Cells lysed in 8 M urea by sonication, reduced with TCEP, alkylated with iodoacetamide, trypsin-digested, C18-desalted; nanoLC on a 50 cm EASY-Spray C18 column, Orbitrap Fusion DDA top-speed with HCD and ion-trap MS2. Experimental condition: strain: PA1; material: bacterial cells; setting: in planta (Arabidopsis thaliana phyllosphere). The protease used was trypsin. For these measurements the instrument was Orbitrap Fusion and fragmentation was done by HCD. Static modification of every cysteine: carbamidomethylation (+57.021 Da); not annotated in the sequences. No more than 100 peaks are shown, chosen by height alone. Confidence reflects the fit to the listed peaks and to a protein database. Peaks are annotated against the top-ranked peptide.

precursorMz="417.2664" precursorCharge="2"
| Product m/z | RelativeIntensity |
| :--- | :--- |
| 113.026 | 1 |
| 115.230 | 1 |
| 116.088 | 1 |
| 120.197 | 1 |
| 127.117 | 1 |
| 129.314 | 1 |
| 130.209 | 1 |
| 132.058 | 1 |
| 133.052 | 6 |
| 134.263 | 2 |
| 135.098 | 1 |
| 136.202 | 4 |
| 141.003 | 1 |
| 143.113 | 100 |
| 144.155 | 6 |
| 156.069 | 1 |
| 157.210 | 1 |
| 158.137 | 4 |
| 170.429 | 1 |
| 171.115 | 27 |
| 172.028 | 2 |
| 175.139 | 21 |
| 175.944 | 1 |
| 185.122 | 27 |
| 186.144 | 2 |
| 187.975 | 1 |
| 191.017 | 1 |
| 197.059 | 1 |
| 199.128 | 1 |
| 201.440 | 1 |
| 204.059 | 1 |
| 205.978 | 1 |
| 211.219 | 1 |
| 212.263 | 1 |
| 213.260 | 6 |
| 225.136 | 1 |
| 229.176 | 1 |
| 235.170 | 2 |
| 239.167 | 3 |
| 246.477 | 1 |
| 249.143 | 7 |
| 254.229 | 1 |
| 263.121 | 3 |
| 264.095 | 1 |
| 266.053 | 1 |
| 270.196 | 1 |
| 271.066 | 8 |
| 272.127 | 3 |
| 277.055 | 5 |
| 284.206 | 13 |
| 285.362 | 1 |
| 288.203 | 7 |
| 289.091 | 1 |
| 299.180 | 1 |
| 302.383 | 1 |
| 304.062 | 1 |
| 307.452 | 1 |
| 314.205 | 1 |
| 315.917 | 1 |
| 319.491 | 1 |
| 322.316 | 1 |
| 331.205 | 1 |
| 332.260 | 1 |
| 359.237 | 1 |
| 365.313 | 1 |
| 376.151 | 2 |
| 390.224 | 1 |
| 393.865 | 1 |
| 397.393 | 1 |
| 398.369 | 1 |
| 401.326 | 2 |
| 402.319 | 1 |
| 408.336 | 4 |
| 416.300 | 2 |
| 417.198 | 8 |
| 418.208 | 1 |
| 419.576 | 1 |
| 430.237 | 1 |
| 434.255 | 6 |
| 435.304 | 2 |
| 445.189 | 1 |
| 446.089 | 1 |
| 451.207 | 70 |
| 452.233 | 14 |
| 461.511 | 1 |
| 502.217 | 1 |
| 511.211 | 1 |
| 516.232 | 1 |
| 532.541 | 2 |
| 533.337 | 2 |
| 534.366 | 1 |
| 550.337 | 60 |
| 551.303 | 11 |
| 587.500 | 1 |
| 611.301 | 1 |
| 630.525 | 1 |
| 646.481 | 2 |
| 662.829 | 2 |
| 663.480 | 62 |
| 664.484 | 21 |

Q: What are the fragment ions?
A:
- 288.203: y2 +LR
- 550.337: y4 +VY
- 171.115: b2 +GI
- 284.206: b3 +L
- 270.196: y2-H2O
- 434.255: y3-NH3
- 143.113: a2

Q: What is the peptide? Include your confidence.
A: GILVYLR (95%)

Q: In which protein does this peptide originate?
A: 3,4-dihydroxy-2-butanone 4-phosphate synthase (ribAB, A0A2N9APT2), residues 303 to 309; number of other genes with the same peptide: 1.

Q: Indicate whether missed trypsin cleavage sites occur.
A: No missed sites.